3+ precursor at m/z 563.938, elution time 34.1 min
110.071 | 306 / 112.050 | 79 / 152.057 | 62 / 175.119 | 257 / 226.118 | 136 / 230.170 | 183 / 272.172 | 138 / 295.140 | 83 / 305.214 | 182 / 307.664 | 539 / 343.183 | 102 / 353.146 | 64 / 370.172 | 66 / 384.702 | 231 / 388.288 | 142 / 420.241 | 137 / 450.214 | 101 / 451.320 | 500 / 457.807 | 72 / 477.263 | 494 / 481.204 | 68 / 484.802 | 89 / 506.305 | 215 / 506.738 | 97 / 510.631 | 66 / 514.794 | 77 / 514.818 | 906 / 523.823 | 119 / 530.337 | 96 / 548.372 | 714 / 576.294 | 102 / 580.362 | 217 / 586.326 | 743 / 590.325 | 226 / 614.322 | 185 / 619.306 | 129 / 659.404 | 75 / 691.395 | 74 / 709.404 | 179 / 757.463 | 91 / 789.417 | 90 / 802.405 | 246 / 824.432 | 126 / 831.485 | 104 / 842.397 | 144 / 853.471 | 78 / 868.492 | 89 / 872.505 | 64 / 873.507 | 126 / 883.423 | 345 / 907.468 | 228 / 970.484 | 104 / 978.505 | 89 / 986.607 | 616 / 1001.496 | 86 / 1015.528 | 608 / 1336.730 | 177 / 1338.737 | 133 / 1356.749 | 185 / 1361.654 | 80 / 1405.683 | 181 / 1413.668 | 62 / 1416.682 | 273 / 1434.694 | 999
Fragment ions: a3 at 586.326, b3²⁺ at 307.664, y1 at 451.320, b2 at 477.263, b6-H3PO4 at 883.423, immonium H at 110.071, b5-H3PO4²⁺ at 384.702, y5-H3PO4 at 907.468, y2 at 580.362, b3 at 614.322, intact tag at 305.214, y3 at 709.404, b1 at 420.241, y4 at 824.432, b4²⁺ at 343.183, b7-H3PO4²⁺ at 506.738, y6-H3PO4 at 978.505, y3-H2O at 691.395
Possible identities:
1. (tmtpro)-DGHAT(ph)DEEK(tmtpro) - 99%
Modifications: a TMTpro tag on the N-terminus, phosphorylation on T5 and a TMTpro tag on K9; Molecular formula: C55[13C]14H111N14[15N]4O28P; Calculated monoisotopic mass: 1688.7904 Da; Intensity explained: 35%; Backbone bonds with an ion: 8 of 8; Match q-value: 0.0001; Taxon: Mus musculus; Neutral mass: 1688.792 Da; Order not shown by the fragments: none

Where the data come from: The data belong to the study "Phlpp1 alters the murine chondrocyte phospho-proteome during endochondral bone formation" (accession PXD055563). Taxonomy: Mus musculus. Recorded for this sample: material: chondrocytes; extract: phosphopeptide enriched (Fe-NTA); fraction: 05. enzyme=trypsin. Instrument = Orbitrap Fusion Lumos.